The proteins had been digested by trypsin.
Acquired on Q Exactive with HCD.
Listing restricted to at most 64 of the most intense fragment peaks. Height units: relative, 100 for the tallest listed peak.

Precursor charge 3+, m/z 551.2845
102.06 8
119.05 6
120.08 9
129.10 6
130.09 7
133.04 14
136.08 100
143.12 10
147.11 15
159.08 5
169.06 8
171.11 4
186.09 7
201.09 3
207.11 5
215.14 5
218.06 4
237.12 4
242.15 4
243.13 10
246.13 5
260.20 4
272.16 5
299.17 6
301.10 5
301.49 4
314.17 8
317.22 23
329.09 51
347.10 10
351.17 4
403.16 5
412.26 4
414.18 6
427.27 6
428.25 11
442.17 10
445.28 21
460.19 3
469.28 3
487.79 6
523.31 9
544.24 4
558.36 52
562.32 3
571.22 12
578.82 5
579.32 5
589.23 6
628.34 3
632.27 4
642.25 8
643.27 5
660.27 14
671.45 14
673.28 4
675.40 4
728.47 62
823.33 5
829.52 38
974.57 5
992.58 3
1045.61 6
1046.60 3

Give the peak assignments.
ion	m/z
y1 +K	147.11
y2 +L	260.20
y3 +G	317.22
y4 +Q	445.28
y5 +I	558.36
y6 +I	671.45
y7 +G	728.47
y8 +T	829.52
y9 +Y	992.58
b3 +EGC[+57.0215]	347.10
b4 +L	460.19
b5 +E	589.23
b6 +A	660.27
b7 +Y	823.33
y1-H2O	129.10
y1-NH3	130.09
y4-H2O	427.27
y4-NH3	428.25
y9-H2O	974.57
y9-H2O^2	487.79
y10-H2O	1045.61
y10-NH3	1046.60
y10-H2O^2	523.31
b2-H2O	169.06
b3-H2O	329.09
b4-H2O	442.17
b5-H2O	571.22
b6-H2O	642.25
a1	102.06
a2	159.08
a6	632.27
int(GI-CO)	143.12
int(GI)	171.11
int(QG)	186.09
int(EA)	201.09
int(LE-CO)	215.14
int(GC[+57.0215])	218.06
int(IQ)	242.15
int(LE)	243.13
int(TGI)	272.16
int(IQG)	299.17
int(LEA)	314.17
int(C[+57.0215]LE)	403.16
int(GIIQ)	412.26
C(cam) immonium	133.04
Y immonium	136.08

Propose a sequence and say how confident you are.
#1 EGC[+57.0215]LEAYTGIIQGLK (very high, 99%)

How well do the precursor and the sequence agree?
The error is +1.8 ppm, given a calculated m/z of 551.2835.

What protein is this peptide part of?
Importin subunit beta-1 (kpnb1, A0A0R4IMZ8, Danio rerio), residues 763 to 777 (not unique: other genes encoding it, 1).

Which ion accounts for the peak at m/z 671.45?
For m/z 671.45, the assignment is y6: the last 6 residues (IIQGLK), charge 1+.